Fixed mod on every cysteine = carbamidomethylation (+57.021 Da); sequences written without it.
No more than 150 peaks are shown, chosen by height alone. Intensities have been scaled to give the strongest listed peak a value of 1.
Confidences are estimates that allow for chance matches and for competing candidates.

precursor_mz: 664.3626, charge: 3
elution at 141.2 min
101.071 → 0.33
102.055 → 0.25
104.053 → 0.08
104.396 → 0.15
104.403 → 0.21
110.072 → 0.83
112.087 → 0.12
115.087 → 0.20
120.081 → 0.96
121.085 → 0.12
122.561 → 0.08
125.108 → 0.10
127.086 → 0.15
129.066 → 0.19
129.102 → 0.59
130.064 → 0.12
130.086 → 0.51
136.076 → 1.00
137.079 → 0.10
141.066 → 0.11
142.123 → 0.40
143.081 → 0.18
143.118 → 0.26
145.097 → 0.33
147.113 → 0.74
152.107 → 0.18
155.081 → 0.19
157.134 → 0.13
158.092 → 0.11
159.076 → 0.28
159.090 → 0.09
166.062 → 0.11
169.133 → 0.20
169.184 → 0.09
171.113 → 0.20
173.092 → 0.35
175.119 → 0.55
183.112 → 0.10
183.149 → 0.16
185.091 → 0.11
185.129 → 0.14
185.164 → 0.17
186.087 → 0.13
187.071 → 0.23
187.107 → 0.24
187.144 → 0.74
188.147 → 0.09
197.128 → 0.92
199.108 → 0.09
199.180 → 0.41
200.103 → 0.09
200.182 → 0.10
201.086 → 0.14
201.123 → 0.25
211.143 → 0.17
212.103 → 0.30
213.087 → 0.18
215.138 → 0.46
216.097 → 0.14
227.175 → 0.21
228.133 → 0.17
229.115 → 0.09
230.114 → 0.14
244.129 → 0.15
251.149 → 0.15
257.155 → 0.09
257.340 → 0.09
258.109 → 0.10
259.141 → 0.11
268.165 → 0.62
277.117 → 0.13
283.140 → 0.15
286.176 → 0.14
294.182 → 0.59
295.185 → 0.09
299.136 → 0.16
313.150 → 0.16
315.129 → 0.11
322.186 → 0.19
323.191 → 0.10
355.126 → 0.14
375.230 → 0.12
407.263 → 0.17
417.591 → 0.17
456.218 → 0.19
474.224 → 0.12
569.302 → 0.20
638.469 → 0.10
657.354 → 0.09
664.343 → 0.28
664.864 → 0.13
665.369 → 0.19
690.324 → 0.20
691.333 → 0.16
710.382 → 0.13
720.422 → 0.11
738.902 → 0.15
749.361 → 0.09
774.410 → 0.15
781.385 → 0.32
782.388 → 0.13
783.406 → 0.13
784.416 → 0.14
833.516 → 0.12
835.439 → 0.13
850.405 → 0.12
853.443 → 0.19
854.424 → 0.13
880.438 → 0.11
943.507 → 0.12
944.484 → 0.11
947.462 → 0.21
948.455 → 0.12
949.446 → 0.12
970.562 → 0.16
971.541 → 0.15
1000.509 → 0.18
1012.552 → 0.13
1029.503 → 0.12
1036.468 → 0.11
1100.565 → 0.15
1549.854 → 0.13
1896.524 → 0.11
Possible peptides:
- LTAASAGAGSPHHLALELFK: very high
Chemical formula: C90H143N25O26
Mass error: +1.2 ppm
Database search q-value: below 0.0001
Neutral mass: 1990.066 Da
Order taken from the database: L1-T2, A4-S5, A8-H12, A15-E17
Matched peaks: 102.06: imm(E), 110.07: imm(H), 120.08: imm(F), 121.09: imm(F) M+1, 129.10: y1-H2O, 130.09: y1-NH3, 147.11: y1, 186.09: int(GAG), 187.14: a2, 188.15: a2 M+1, 197.13: b2-H2O, 200.10: int(AGA), 212.10: int(AAS-H2O), 215.14: b2, 216.10: int(SAG), 230.11: int(AAS), 244.13: int(TAA), 268.17: b3-H2O, 286.18: b3, 294.18: y2, 295.19: y2 M+1, 313.15: int(AGSP), 322.19: int(HLA), 407.26: y3, 569.30: y17+++, 710.38: y13++, 720.42: y6, 738.90: y14++, 774.41: y15++, 833.52: y7, 853.44: y17++, 970.56: y8

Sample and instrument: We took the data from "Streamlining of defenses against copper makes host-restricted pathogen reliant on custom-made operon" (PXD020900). The sample originates from Bordetella bronchiseptica. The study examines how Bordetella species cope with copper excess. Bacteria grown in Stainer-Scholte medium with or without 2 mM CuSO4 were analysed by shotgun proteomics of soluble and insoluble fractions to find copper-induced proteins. Conditions of this sample: material: cells; medium: Stainer-Scholte medium. Proteins were cut into peptides with trypsin. Instrument for these spectra: Q Exactive.